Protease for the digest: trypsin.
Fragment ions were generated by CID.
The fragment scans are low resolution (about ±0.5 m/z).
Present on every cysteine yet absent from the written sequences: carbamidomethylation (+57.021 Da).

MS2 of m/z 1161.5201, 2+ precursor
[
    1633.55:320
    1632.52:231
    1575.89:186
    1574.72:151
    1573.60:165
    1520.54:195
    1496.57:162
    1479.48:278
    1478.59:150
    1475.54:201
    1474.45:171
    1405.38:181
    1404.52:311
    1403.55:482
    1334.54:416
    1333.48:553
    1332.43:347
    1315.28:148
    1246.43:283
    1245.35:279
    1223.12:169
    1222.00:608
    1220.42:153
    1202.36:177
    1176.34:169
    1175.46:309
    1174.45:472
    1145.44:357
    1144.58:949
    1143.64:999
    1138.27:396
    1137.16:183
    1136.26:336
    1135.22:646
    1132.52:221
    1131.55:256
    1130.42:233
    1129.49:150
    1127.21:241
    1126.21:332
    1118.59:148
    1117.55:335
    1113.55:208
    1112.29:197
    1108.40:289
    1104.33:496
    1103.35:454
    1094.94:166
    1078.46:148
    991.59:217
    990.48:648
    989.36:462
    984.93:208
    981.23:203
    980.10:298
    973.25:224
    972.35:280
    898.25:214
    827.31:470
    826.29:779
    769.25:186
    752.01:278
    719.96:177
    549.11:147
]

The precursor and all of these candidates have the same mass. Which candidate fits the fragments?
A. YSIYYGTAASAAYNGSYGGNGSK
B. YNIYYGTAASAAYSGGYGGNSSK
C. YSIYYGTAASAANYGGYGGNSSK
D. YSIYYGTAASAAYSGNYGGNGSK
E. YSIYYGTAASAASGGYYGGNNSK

Best fit: C

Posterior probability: 0.99
Fragment assignments: 549.11 y6, 769.25 y8, 826.29 y9, 827.31 y9 M+1, 898.25 y19^2+, 972.35 b9-18 or y10-17, 980.10 y20^2+, 989.36 y10, 990.48 b9, 991.59 b9 M+1, 1103.35 y11, 1130.42 b11-18, 1174.45 y12, 1175.46 y12 M+1, 1245.35 y13, 1332.43 y14, 1333.48 b13, 1334.54 b13 M+1, 1403.55 y15, 1404.52 y15 M+1, 1474.45 y16, 1478.59 b14-18, 1479.48 b14-17, 1496.57 b14, 1632.52 y18